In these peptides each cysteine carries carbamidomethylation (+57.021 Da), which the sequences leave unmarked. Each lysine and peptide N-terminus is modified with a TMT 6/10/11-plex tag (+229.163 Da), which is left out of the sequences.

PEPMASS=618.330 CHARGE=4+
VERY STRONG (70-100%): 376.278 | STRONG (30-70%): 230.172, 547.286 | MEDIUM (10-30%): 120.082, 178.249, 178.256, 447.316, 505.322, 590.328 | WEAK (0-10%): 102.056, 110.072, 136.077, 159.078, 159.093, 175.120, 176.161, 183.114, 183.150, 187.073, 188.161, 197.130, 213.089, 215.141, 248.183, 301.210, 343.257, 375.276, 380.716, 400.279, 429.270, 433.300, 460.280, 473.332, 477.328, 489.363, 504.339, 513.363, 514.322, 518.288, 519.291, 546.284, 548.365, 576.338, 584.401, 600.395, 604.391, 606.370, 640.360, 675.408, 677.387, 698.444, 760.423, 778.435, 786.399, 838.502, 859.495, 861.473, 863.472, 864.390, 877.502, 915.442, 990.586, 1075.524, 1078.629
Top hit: AQFVADSGADPLACPHLDK [0.98]
PTMs: only the fixed ones; Calculated monoisotopic mass: 2469.2728 Da; Bonds covered: 9 of 18; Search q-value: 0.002; Taxon: Desulfitobacterium hafniense; Order taken from the database: A5-D6, S7-D10, P11-C14, P15-H16, L17-D18
Matched peaks:
imm. H: 110.072
imm. F: 120.082
cleaved tag: 230.172
b1: 301.210
y1: 376.278
b2: 429.270
b3: 576.338
y3: 604.391
y9 2+: 640.360
b4: 675.408
y5: 838.502
b6: 861.473

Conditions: Species sampled: Desulfitobacterium hafniense DCB-2. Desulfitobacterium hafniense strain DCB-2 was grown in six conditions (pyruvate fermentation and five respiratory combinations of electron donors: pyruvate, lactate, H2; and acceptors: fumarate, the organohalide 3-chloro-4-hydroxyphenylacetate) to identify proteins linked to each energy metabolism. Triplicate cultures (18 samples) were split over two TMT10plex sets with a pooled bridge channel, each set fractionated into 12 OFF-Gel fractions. The sample: strain: DCB-2; material: cells; extract: OFF-Gel peptide fraction; fraction: 01. Proteins were subjected to digestion with trypsin. The instrument was Orbitrap Fusion Lumos, and the fragmentation method was HCD.